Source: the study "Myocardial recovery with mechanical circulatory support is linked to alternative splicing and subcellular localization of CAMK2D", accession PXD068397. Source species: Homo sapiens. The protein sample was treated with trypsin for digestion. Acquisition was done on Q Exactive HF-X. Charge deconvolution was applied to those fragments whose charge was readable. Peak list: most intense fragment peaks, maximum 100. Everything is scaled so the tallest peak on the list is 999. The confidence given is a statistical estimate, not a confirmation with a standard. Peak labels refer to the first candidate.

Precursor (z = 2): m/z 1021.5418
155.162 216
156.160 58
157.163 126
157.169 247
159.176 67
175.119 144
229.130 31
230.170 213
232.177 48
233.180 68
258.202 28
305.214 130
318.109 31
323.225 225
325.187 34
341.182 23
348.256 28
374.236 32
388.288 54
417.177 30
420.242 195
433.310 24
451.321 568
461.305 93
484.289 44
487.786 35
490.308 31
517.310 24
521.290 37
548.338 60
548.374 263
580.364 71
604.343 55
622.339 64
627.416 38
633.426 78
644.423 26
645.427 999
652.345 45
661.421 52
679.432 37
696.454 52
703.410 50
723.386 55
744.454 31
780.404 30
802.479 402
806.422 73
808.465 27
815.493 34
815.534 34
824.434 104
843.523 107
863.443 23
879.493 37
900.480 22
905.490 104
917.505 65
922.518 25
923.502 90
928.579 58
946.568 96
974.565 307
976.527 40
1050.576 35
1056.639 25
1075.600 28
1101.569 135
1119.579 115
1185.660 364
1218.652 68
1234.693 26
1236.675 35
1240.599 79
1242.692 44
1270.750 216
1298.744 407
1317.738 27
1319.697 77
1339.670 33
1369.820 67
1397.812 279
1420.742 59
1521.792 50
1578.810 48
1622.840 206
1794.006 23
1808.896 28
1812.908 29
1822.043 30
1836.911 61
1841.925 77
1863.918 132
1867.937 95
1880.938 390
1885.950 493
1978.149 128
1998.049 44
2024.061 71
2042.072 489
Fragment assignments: 175.12 = y1; 229.13 = y2-NH3; 305.21 = cleaved tag; 417.18 = int VW[+15.9949]D; 420.24 = b1; 517.31 = y5; 521.29 = b2; 604.34 = y6; 622.34 = b3; 703.41 = y7; 723.39 = b4; 802.48 = y8; 806.42 = b5-H2O; 824.43 = b5; 900.48 = y9-NH3; 905.49 = b6-H2O; 917.51 = y9; 923.50 = b6; 1101.57 = y10-H2O; 1119.58 = y10; 1218.65 = y11; 1240.60 = b8; 1319.70 = y12; 1339.67 = b9; 1420.74 = y13; 1521.79 = y14; 1578.81 = b12-H2O; 1622.84 = y15; 2042.07 = parent
Peptide call: [+304.2071]-DTTTTVW[+15.9949]DVVSATVAR
Confidence: 90%
Modifications: a TMTpro tag on the N-terminus and oxidation on W7
Elemental formula: C82[13C]7H145N21[15N]2O31
Precursor error: +1.9 ppm
Cleavages seen: 12 of 15
Source protein: Titin (TTN, Q8WZ42)
Species: Homo sapiens
Observed mass: 2041.069 Da